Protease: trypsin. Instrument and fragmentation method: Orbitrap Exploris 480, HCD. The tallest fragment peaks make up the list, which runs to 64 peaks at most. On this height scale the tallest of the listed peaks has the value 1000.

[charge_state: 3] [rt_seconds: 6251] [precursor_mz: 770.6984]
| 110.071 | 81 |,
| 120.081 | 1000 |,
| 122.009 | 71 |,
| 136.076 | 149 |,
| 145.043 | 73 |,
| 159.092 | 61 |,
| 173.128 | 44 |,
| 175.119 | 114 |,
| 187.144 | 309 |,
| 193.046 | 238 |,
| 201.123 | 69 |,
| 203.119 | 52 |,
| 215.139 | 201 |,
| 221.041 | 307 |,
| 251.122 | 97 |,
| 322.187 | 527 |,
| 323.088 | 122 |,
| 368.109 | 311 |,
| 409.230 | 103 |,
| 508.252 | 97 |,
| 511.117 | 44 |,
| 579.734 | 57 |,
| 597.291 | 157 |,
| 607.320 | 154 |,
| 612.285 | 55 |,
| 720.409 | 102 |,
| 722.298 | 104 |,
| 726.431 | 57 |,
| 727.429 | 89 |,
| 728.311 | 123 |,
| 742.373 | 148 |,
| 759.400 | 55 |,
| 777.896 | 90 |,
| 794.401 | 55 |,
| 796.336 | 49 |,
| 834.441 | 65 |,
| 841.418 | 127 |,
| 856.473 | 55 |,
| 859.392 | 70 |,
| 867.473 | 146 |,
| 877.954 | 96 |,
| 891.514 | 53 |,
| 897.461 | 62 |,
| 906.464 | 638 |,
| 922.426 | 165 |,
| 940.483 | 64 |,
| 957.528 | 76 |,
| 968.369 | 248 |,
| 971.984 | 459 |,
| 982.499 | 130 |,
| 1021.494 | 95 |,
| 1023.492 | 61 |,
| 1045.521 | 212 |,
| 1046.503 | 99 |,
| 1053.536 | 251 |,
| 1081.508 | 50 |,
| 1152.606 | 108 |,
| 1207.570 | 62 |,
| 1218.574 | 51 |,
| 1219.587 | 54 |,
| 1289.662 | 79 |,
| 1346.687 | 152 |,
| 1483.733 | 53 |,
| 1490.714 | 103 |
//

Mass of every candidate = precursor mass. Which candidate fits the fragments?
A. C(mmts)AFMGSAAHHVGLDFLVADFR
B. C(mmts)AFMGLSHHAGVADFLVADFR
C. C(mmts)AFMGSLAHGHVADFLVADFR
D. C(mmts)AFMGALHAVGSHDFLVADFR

C, namely C(mmts)AFMGSLAHGHVADFLVADFR.

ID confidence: 99%
Assigned peaks:
mz,ion
110.071,imm H
120.081,imm F
122.009,a1
173.128,internal SL-CO
175.119,y1
193.046,a2
201.123,internal SL
221.041,b2
322.187,y2
368.109,b3
508.252,y4
579.734,b11++
607.320,y5
720.409,y6
722.298,b14++
742.373,y13++
777.896,y14++
834.441,y15++
867.473,y7
877.954,y16++
897.461,y17-H2O++
906.464,y17++
971.984,y18++
982.499,y8
1045.521,y19++
1053.536,y9
1152.606,y10
1289.662,y11
1346.687,y12
1483.733,y13